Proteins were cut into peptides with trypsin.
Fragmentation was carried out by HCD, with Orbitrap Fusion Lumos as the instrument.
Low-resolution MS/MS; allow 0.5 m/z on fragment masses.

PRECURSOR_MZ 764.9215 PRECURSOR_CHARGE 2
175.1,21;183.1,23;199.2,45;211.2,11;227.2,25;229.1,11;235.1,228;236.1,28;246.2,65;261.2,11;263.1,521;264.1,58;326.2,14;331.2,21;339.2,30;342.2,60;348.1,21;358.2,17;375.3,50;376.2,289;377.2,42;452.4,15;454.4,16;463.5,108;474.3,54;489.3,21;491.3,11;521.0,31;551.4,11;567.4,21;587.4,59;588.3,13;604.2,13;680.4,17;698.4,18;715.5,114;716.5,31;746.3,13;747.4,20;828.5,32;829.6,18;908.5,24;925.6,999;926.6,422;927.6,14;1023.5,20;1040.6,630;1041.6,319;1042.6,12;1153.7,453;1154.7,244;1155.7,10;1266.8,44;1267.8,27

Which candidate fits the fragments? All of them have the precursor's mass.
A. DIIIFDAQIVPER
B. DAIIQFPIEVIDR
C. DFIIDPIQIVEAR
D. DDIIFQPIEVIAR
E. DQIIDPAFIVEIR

Option: C; peptide: DFIIDPIQIVEAR. Looking at matched b and y ions, we get 4 for A, 1 for B, 18 for C, 7 for D and 1 for E.

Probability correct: 99%
Explained peaks: 175.1 [y_1]; 235.1 [a_2]; 246.2 [y_2]; 263.1 [b_2]; 348.1 [a_3]; 375.3 [y_3]; 376.2 [b_3]; 377.2 [b_3 13C]; 463.5 [y_8++]; 474.3 [y_4]; 489.3 [b_4]; 521.0 [y_9++]; 587.4 [y_5]; 588.3 [y_5 13C]; 715.5 [y_6]; 716.5 [y_6 13C]; 828.5 [y_7]; 829.6 [y_7 13C]; 908.5 [y_8-NH3]; 925.6 [y_8]; 926.6 [y_8 13C]; 1040.6 [y_9]; 1041.6 [y_9 13C]; 1153.7 [y_10]; 1154.7 [b_10]; 1155.7 [b_10 13C]; 1266.8 [y_11]; 1267.8 [y_11 13C]